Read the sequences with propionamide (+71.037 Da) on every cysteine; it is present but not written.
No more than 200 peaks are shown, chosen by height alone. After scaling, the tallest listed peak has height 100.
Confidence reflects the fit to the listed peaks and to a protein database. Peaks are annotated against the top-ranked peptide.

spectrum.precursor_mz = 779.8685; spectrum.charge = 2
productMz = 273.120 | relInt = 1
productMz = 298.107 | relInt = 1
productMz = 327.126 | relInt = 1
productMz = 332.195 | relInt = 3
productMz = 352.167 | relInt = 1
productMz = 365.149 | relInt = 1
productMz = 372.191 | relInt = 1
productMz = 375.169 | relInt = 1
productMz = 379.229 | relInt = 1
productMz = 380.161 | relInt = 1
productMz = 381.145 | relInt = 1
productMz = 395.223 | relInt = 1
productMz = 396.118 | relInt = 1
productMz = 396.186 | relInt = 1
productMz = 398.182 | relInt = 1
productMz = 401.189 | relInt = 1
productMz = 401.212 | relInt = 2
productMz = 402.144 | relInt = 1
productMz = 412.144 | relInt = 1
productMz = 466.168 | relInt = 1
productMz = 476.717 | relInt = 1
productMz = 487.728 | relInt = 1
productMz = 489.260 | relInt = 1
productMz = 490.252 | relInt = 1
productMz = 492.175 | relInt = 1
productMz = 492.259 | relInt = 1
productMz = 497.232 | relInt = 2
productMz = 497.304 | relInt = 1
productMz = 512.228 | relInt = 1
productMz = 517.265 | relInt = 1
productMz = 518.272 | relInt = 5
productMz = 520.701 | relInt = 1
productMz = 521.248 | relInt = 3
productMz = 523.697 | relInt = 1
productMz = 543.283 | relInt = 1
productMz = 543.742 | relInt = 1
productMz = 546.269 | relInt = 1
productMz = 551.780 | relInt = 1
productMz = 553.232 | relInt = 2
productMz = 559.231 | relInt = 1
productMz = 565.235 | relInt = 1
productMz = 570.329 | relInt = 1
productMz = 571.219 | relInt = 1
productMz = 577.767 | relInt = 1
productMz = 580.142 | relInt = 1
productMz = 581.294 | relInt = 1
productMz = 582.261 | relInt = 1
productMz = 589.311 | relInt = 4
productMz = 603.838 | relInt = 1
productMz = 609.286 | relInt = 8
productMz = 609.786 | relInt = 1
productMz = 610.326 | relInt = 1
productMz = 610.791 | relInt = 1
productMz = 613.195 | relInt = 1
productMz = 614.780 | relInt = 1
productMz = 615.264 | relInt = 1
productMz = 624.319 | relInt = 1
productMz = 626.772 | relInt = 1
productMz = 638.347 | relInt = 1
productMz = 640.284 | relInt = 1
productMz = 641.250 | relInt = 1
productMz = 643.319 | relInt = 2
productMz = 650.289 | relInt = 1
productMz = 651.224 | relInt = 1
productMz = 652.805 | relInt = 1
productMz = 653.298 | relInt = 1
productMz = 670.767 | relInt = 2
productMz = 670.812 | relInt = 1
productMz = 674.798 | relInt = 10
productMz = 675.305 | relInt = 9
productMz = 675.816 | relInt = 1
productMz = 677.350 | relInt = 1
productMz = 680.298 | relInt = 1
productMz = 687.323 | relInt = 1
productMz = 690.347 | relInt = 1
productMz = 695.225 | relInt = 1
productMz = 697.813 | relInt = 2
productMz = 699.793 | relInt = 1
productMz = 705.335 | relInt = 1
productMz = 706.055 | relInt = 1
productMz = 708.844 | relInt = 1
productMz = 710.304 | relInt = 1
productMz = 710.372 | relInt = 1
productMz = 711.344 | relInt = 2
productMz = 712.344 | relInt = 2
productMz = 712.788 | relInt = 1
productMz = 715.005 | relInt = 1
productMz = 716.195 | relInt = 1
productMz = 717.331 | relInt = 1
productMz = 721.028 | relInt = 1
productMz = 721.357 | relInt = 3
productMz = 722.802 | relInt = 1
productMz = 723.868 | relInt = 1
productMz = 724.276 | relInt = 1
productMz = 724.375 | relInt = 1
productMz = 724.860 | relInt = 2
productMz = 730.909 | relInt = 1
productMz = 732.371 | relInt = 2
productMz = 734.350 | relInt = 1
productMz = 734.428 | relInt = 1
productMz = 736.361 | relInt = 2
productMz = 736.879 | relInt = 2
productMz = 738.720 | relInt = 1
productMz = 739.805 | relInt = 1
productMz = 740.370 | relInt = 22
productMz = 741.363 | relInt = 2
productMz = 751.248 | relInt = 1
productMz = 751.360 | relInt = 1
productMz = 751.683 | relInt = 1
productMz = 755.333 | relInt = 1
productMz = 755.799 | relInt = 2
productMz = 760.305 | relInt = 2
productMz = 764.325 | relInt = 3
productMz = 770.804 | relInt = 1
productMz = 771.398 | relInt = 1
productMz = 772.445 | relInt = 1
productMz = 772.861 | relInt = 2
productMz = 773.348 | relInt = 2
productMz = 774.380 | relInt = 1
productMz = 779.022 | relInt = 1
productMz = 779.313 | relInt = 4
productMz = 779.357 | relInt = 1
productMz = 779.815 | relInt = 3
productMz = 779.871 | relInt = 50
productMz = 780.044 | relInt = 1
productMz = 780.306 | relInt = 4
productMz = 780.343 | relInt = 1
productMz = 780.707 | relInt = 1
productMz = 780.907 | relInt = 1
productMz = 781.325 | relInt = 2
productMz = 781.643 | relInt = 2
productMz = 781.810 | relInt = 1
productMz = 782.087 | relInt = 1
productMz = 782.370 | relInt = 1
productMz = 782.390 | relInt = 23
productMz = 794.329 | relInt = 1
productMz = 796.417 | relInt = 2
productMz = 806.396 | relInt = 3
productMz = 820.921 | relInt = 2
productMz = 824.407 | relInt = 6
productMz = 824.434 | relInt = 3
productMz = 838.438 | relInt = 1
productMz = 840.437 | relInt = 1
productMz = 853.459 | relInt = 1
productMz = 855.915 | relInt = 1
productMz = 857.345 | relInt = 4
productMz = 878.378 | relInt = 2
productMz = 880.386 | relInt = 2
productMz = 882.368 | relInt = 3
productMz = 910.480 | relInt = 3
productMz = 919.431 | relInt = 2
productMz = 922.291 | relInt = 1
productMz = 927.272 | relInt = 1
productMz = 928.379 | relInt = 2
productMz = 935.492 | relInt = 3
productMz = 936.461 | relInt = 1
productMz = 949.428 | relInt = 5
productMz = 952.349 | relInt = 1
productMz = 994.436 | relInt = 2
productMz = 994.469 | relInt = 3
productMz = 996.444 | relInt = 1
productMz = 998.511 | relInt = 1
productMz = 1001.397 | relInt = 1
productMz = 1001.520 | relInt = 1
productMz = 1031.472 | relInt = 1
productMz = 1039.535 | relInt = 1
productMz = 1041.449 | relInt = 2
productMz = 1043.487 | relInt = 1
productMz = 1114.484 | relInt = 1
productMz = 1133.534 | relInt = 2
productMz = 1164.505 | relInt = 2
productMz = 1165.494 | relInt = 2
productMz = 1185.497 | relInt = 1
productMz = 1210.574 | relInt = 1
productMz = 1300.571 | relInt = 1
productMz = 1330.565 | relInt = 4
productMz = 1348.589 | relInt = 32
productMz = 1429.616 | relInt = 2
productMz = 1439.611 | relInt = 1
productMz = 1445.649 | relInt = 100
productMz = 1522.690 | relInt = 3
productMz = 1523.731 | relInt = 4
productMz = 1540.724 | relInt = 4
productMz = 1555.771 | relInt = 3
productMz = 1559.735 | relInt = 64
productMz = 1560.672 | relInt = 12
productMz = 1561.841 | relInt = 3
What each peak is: y4 at 332.20, y5 at 518.27, y6 at 589.31, y8 at 878.38, y9 at 949.43, y11 at 1164.51, y13 at 1348.59, y13²⁺ at 674.80, y14 at 1445.65, b4 at 395.22, b6 at 610.33, b10 at 1041.45, y13-H2O at 1330.57, precursor²⁺ at 779.87, internal-PPSSQ at 497.23, y13²⁺ isotope at 675.31
Candidate peptides:
- LPPSSQACDAWAGGK, firm
Molecular formula: C67H103N19O22S
Monoisotopic mass: 1557.7246 Da
Precursor error: -1.4 ppm
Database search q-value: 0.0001
Source protein: Diacylglycerol kinase theta (DGKQ, P52824)
Protein positions: 350-364
Organism: Homo sapiens
Observed mass: 1557.722 Da
Order not shown by the fragments: P3-S4, S5-Q6, C8-D9, A12-K15

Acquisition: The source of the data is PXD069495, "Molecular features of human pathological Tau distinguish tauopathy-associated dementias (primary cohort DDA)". The sample analysed here came from Homo sapiens. Experimental condition: material: cerebral cortex; clinical group: chronic traumatic encephalopathy; extract: sarkosyl-insoluble fraction. enzyme=trypsin. The experiment used timsTOF Pro as its mass spectrometer.